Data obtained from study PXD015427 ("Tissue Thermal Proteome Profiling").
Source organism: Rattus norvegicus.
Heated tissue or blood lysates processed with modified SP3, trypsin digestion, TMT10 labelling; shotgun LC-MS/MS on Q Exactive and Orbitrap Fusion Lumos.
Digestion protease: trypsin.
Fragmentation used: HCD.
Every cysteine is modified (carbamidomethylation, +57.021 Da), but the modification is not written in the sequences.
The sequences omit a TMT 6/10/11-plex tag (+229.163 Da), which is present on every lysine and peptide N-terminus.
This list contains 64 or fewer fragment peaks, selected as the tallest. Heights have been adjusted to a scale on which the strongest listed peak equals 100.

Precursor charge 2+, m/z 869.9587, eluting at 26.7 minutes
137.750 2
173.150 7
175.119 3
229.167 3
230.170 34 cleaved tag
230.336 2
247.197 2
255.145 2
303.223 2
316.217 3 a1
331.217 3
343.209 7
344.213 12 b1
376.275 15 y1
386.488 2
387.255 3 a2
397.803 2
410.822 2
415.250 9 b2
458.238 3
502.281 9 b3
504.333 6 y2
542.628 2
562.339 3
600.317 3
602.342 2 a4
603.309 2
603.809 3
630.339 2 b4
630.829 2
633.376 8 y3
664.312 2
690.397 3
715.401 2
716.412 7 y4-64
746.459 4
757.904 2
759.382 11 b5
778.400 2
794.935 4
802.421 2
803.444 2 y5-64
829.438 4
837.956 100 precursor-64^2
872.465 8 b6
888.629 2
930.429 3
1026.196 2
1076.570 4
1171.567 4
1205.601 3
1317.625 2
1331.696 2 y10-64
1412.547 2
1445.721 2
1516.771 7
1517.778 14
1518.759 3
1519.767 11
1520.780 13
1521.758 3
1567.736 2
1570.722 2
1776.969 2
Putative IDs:
1) NASQELSM(ox)EQK (99%)
PTMs: oxidation on M8
Elemental formula: C66[13C]8H125N17[15N]2O26S
Calculated monoisotopic mass: 1737.8973 Da
Precursor mass error: +3.2 ppm
Bonds covered: 9 of 10
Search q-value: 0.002
Protein: PHD finger protein 14 (Phf14, A0A0G2K7P2)
Protein's organism: Rattus norvegicus
Observed mass: 1737.903 Da